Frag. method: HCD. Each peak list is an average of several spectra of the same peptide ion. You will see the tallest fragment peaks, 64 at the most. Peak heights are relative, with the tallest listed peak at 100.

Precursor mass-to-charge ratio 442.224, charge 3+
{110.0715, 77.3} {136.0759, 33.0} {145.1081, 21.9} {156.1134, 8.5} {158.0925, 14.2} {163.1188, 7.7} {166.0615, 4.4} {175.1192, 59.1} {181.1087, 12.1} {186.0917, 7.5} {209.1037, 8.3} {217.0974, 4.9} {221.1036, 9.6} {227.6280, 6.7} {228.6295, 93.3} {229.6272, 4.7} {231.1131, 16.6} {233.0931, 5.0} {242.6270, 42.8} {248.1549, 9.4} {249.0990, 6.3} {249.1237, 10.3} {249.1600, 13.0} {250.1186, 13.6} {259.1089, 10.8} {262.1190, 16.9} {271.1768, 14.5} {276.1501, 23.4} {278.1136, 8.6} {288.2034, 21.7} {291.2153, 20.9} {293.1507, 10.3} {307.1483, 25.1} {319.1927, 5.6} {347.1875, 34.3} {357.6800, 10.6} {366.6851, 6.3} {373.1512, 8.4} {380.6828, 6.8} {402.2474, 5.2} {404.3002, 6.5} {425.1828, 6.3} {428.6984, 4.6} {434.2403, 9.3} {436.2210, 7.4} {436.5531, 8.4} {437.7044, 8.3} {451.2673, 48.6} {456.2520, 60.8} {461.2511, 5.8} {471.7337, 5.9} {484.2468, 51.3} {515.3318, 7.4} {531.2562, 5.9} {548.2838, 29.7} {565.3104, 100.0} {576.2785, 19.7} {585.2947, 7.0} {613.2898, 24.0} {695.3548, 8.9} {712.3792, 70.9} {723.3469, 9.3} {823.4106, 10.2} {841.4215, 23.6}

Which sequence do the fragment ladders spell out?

Precursor at m/z 442.224 and 3+, hence neutral mass 1323.650 Da.

y fragments, read from the C-terminus, starting with one water and one proton (19.018):
y1 175.1192: +156.1014 = R
y2 288.2034: +113.0842 = L/I
y3 451.2673: +163.0639 = Y
y4 565.3104: +114.0431 = N
y5 712.3792: +147.0688 = F
y6 841.4215: +129.0423 = E
Step from the last y ion to MH+: 483.24 = an open gap

From the N-terminus, the b series, with one proton (1.007) as its origin:
b1 276.1501: +275.1428 = M with the terminal +144.10
b2 347.1875: +71.0374 = A
b3 484.2468: +137.0593 = H
b4 613.2898: +129.0430 = E

Assigned peptide [iTRAQ4plex]-MAHEFNYIR, theoretical mass 1323.652 Da. These steps cannot tell L from I.

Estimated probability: 99%
Peak labels: [(110.0715, "immonium H"), (136.0759, "immonium Y"), (145.1081, "intact tag"), (158.0925, "y1-NH3"), (175.1192, "y1"), (181.1087, "internal-AH-CO"), (209.1037, "internal-AH"), (242.6270, "b3²⁺"), (248.1549, "a1"), (250.1186, "internal-NY-CO"), (262.1190, "internal-FN"), (271.1768, "y2-NH3"), (276.1501, "b1"), (278.1136, "internal-NY"), (288.2034, "y2"), (307.1483, "b4²⁺"), (319.1927, "a2"), (347.1875, "b2"), (380.6828, "b5²⁺"), (425.1828, "internal-FNY"), (428.6984, "b6-H2O²⁺"), (434.2403, "y3-NH3"), (436.2210, "precursor-H2O³⁺"), (436.5531, "precursor-NH3³⁺"), (437.7044, "b6²⁺"), (451.2673, "y3"), (456.2520, "a3"), (484.2468, "b3"), (548.2838, "y4-NH3"), (565.3104, "y4"), (585.2947, "a4"), (613.2898, "b4"), (695.3548, "y5-NH3"), (712.3792, "y5"), (823.4106, "y6-H2O"), (841.4215, "y6")]